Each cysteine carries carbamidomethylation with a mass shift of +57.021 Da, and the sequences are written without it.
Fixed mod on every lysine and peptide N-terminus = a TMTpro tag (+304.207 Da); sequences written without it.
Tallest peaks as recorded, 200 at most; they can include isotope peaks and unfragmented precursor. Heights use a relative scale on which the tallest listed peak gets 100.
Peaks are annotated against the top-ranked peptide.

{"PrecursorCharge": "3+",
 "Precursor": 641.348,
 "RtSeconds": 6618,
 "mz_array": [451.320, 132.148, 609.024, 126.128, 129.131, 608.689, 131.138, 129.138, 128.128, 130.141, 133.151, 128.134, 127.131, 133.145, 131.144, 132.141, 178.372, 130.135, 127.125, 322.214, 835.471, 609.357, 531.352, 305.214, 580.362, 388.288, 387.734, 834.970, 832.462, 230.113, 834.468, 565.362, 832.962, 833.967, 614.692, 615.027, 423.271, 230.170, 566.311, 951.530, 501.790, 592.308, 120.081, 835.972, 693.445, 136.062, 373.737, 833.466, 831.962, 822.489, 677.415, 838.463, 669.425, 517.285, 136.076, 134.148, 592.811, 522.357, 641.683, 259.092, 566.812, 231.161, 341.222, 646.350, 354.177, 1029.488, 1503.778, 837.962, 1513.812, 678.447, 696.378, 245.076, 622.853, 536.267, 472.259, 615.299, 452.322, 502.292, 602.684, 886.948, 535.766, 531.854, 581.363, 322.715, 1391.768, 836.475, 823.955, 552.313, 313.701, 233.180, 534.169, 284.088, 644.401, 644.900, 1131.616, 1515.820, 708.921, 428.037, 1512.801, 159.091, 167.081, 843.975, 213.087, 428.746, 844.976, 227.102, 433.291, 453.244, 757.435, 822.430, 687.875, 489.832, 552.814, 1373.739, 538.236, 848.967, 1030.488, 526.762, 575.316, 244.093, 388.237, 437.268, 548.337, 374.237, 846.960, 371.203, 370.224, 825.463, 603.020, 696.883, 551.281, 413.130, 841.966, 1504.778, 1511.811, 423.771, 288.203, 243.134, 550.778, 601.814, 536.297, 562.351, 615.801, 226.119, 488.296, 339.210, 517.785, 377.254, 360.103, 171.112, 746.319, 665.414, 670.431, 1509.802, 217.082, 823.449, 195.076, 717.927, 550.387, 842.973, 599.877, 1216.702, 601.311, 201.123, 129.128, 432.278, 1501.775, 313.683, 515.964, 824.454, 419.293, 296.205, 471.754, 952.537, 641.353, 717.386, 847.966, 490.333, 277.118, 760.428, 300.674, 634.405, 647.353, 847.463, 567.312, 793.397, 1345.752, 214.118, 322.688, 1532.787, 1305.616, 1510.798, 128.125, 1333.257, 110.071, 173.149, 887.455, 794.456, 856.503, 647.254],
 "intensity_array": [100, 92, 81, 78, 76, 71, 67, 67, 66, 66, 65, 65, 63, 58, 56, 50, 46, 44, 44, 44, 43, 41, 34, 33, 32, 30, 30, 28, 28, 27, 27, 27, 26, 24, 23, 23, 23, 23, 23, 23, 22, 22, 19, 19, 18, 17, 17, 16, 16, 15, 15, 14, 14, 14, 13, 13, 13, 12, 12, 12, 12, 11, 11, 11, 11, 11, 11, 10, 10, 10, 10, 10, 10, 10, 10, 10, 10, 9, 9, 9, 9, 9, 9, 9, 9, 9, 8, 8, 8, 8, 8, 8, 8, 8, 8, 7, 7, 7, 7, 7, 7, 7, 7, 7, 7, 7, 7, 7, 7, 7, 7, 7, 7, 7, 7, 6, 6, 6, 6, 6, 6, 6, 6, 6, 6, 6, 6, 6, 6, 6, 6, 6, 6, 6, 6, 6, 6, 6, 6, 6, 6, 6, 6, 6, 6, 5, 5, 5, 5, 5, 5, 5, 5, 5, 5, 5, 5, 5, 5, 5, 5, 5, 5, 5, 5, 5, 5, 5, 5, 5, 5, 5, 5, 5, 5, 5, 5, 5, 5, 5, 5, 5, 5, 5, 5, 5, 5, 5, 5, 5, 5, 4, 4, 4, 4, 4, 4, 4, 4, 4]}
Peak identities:
y1 451.320
y2 580.362
y3 693.445
y4 822.489
y5 951.530
b1²⁺ 231.161
b3²⁺ 371.203
b6²⁺ 550.778
b7²⁺ 615.299
y2-H2O 562.351
y6-NH3²⁺ 517.285
b3-H3PO4²⁺ 322.214
b4-H3PO4²⁺ 387.734
b5-H3PO4²⁺ 437.268
b6-H3PO4²⁺ 501.790
b7-H3PO4 1131.616
b7-H3PO4²⁺ 566.311
b8-H3PO4²⁺ 622.853
b9-H3PO4 1373.739
parent-H3PO4³⁺ 608.689
parent³⁺ 641.353
intact tag 305.214
reporter ion 126.128
reporter ion 127.125
reporter ion 127.131
reporter ion 128.125
reporter ion 128.128
reporter ion 128.134
reporter ion 129.128
reporter ion 129.131
reporter ion 129.138
reporter ion 130.135
reporter ion 130.141
reporter ion 131.138
reporter ion 131.144
reporter ion 132.141
reporter ion 132.148
reporter ion 133.145
reporter ion 133.151
reporter ion 134.148
b3-H3PO4²⁺ isotope 322.715
b4-H3PO4²⁺ isotope 388.237
y1 isotope 452.322
b6-H3PO4²⁺ isotope 502.292
y6-NH3²⁺ isotope 517.785
b6²⁺ isotope 551.281
b7-H3PO4²⁺ isotope 566.812
b7-H3PO4²⁺ 2nd isotope 567.312
y2 isotope 581.363
parent-H3PO4³⁺ isotope 609.024
parent-H3PO4³⁺ 2nd isotope 609.357
b7²⁺ isotope 615.801
y5 isotope 952.537
Putative peptide: RIS[Phospho]MVEELEK - firm
Modified residues: phosphorylation on S3 | Elemental formula: C68[13C]14H143N16[15N]4O27PS | Calculated mass: 1921.0241 Da | Matched intensity: 54% | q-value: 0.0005 | Species: Mus musculus | Measured neutral mass: 1921.022 Da | Stretches of unproven order: I2-S3, M4-V5

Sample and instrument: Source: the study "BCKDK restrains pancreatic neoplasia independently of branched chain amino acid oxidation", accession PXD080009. Organism of origin: Mus musculus. Proteolytic enzyme: trypsin. The fragmentation method was HCD, and the measurements were made on Orbitrap Fusion Lumos.